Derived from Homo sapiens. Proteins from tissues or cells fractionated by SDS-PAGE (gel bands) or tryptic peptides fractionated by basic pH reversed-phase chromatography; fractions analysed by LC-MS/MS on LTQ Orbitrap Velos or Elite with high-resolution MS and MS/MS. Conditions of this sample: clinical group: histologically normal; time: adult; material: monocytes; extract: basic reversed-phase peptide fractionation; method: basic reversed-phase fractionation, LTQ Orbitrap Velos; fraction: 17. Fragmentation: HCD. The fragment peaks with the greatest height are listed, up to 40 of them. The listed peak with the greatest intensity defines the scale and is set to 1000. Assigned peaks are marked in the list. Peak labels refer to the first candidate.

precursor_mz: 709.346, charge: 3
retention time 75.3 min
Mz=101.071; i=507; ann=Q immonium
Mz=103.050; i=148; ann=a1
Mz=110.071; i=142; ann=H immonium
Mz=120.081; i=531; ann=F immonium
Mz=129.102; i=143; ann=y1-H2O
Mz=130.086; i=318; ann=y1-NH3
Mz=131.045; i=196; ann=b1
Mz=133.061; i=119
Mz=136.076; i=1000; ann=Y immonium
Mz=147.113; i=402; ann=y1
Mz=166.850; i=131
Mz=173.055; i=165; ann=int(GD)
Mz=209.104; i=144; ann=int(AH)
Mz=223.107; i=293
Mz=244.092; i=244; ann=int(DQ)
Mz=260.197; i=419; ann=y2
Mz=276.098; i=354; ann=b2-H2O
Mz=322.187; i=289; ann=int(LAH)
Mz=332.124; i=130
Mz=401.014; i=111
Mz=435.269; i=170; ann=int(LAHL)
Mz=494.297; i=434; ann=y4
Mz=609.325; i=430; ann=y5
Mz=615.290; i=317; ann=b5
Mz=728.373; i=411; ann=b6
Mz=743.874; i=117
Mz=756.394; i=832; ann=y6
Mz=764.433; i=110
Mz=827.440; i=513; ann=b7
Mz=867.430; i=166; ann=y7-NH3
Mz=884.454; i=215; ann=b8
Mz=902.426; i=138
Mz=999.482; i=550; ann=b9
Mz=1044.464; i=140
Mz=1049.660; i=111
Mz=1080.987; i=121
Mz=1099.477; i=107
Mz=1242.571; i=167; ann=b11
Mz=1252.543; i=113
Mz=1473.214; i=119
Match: (+43.01)-SYLAHLVGDQDQFDSFLK 0.99
Mods: carbamylation on the N-terminus; Formula: C96H140N24O31; Bonds covered: 12 of 17; From protein: Aminopeptidase B (RNPEP, Q9H4A4); Residues: 422-439; Protein's organism: Homo sapiens; Residues whose order the peaks leave open: Y2-H5, Q10-D11, S15-F16